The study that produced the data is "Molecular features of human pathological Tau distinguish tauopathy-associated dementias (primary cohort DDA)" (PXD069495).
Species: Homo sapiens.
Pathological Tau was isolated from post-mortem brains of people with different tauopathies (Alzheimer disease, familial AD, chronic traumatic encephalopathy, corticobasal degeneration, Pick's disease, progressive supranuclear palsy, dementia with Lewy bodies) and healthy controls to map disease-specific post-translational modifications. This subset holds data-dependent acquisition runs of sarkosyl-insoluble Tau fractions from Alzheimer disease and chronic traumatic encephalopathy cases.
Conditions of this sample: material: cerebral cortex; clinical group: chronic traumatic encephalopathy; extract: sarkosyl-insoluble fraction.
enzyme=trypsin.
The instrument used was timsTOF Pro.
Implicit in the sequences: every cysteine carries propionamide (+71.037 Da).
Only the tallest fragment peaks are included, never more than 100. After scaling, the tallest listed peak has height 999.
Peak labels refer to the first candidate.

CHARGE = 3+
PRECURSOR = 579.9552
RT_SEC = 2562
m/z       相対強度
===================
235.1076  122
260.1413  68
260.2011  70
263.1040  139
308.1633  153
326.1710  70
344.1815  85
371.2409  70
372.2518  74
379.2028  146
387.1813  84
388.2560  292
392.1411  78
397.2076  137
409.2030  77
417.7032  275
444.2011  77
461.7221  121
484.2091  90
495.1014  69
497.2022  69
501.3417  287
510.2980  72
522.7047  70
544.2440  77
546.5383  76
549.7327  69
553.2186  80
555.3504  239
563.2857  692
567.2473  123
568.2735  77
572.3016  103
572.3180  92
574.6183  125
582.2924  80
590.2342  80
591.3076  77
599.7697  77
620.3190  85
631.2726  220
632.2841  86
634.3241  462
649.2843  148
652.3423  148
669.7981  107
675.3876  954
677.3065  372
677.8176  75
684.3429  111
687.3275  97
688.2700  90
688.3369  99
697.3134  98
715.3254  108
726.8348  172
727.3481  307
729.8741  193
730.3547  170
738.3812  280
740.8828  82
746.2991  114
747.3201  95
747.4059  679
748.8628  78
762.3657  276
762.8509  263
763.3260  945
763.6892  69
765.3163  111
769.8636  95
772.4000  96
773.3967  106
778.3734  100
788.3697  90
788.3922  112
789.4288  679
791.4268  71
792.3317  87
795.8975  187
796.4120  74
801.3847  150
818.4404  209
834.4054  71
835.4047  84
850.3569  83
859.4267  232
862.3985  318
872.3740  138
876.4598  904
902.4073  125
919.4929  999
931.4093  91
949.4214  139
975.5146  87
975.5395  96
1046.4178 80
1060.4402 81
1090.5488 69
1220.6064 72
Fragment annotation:
260.2011: y2
388.2560: y3
501.3417: y4
675.3876: y5
789.4288: y6
876.4598: y7
975.5395: y8
738.3812: y12²⁺
795.8975: y13²⁺
263.1040: b2
392.1411: b3
649.2843: b5
763.3260: b6
862.3985: b7
949.4214: b8
772.4000: y6-NH3
859.4267: y7-NH3
729.8741: y12-NH3²⁺
631.2726: b5-H2O
746.2991: b6-NH3
931.4093: b8-H2O
235.1076: a2
834.4054: a7
Peptide: FDEKENVSNCIQLK [high, 99%]
Mods: only the fixed ones
Calculated mass: 1736.8403 Da
Error: +2.0 ppm
Intensity explained: 38%
Measured neutral mass: 1736.844 Da
Residues whose order the peaks leave open: K4-E5, L13-K14